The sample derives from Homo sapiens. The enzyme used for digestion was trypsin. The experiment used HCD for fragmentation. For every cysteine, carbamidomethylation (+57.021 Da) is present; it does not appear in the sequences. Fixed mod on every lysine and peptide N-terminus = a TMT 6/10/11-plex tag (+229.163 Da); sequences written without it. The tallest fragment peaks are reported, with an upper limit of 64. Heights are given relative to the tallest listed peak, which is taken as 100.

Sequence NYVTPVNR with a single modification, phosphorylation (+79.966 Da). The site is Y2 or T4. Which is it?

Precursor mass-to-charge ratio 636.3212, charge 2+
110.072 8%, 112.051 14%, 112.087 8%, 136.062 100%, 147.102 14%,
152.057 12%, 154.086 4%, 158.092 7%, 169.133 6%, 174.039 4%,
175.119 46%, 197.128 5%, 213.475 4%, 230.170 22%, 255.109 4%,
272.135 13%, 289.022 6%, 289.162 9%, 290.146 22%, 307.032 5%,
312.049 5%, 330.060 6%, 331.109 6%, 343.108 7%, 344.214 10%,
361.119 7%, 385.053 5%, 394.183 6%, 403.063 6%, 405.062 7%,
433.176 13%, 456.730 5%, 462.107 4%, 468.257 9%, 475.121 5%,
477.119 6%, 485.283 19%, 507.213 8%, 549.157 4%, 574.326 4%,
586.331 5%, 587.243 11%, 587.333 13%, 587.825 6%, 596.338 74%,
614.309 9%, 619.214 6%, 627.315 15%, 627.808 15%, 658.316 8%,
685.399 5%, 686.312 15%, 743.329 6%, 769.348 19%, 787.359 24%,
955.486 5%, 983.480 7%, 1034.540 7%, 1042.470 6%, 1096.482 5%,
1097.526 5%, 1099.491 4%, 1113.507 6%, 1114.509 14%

The site turns out to be Y2: NY[+79.9663]VTPVNR. The ion evidence from y5 at 586.331, b2 at 587.243 and b3 at 686.312 matches a modified Y2 and not a modification on T4.

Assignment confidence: 99%
Labelled peaks: 112.087 -> Imm-R-NH3 | 158.092 -> y1-NH3 | 175.119 -> y1 | 230.170 -> whole tag | 272.135 -> y2-NH3 | 289.162 -> y2 | 344.214 -> b1 | 468.257 -> y4-NH3 | 485.283 -> y4 | 586.331 -> y5 | 587.243 -> b2 | 587.333 -> precursor-H3PO4++ | 627.315 -> precursor-H2O++ | 627.808 -> precursor-NH3++ | 658.316 -> a3 | 685.399 -> y6 | 686.312 -> b3 | 769.348 -> b4-H2O | 787.359 -> b4 | 955.486 -> a6 | 983.480 -> b6 | 1097.526 -> b7